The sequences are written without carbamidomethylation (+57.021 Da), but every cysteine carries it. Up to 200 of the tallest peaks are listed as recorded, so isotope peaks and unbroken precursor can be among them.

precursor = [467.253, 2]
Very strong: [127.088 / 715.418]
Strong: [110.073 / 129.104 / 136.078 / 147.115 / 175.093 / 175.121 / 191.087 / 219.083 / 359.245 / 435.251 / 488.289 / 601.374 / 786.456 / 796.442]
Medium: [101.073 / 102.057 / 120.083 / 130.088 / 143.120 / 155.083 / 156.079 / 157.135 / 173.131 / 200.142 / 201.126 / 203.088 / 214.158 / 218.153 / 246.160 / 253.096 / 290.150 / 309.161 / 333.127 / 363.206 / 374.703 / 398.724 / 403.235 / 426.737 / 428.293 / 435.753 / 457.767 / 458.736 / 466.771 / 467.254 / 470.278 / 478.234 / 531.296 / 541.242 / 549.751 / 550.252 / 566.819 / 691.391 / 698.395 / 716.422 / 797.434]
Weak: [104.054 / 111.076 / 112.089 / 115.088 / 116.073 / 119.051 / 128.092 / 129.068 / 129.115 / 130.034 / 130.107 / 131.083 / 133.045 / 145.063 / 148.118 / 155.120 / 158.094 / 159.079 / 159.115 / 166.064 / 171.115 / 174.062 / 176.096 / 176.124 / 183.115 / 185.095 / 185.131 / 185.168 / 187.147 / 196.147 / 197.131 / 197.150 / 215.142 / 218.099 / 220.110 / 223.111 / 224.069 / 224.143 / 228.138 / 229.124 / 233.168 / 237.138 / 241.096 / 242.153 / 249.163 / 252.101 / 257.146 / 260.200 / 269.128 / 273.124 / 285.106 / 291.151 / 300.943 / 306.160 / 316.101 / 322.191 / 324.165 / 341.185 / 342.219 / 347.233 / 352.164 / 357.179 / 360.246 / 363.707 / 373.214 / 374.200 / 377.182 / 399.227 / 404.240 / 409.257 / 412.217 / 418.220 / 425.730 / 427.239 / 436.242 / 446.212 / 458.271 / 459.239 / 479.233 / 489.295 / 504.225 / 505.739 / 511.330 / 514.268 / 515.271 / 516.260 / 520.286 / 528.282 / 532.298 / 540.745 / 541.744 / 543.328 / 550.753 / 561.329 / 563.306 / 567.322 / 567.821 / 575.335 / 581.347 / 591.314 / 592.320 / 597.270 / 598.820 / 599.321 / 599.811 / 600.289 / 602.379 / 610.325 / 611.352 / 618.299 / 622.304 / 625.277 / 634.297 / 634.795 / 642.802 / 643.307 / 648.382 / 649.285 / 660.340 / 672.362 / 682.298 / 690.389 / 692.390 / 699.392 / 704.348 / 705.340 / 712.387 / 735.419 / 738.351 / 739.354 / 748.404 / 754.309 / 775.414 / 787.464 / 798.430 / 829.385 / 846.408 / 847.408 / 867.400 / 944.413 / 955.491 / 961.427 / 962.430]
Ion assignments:
102.057,imm(E)
104.054,imm(M)
112.089,imm(R-NH3)
129.115,imm(R)
155.083,b2-CH4SO+
158.094,y1-NH3+
175.121,y1+
176.124,y1+ iso1
191.087,a2+
219.083,b2+
246.160,y2+
269.128,b3-CH4SO+
316.101,b3-NH3+
333.127,b3+
342.219,y3-NH3+
357.179,internal NIE
359.245,y3+
360.246,y3+ iso1
418.220,a4+
435.251,parent-CH4SO++
435.753,parent-CH4SO++ iso1
446.212,b4+
458.736,parent-NH3++
459.239,parent-NH3++ iso1
467.254,parent++
470.278,y4-H2O+
488.289,y4+
489.295,y4+ iso1
601.374,y5+
602.379,y5+ iso1
698.395,y6-NH3+
699.392,y6-NH3+ iso1
715.418,y6+
716.422,y6+ iso1
786.456,y7+
787.464,y7+ iso1
Top candidate: M[+15.9949]ANIELAR, probability 99%
Cleavages seen: 7 of 7
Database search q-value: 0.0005
Neutral mass: 932.491 Da
Order taken from the database: none

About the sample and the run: Protease for the digest: trypsin. Instrument used: Q Exactive HF-X. Fragmentation used: HCD.